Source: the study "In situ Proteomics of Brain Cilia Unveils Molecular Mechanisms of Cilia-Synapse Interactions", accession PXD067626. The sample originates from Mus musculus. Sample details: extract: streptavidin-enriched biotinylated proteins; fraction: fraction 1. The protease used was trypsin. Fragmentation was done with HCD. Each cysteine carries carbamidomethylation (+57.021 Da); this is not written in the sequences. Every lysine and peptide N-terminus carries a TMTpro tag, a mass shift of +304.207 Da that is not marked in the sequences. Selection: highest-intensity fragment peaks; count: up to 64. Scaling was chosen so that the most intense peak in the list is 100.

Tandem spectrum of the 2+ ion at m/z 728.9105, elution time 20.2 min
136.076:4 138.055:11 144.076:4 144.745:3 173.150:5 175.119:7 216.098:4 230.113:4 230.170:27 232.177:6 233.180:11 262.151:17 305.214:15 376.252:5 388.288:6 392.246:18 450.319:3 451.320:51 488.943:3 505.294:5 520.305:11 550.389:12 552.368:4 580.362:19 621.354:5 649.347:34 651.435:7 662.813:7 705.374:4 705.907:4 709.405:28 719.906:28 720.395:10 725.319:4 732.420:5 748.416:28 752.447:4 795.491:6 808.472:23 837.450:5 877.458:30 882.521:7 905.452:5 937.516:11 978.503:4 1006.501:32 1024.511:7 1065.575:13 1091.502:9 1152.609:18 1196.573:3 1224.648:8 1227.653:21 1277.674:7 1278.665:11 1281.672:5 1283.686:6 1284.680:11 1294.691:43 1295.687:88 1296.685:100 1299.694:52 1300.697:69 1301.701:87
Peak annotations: 451.320 (y1 +K) | 580.362 (y2 +E) | 709.405 (y3 +E) | 808.472 (y4 +V) | 937.516 (y5 +E) | 1065.575 (y6 +Q) | 392.246 (b1 +S) | 520.305 (b2 +Q) | 649.347 (b3 +E) | 748.416 (b4 +V) | 877.458 (b5 +E) | 1006.501 (b6 +E) | 621.354 (a3) | 978.503 (a6) | 719.906 (precursor-H2O^2+) | 720.395 (precursor-NH3^2+) | 305.214 (intact tag)
Peptide call: SQEVEEK
How sure: 85%
Modified residues: only the fixed ones
Elemental formula: C50[13C]14H107N11[15N]4O22
Calculated monoisotopic mass: 1455.8066 Da
Precursor mass error: -0.1 ppm
Cleavages seen: 6 of 6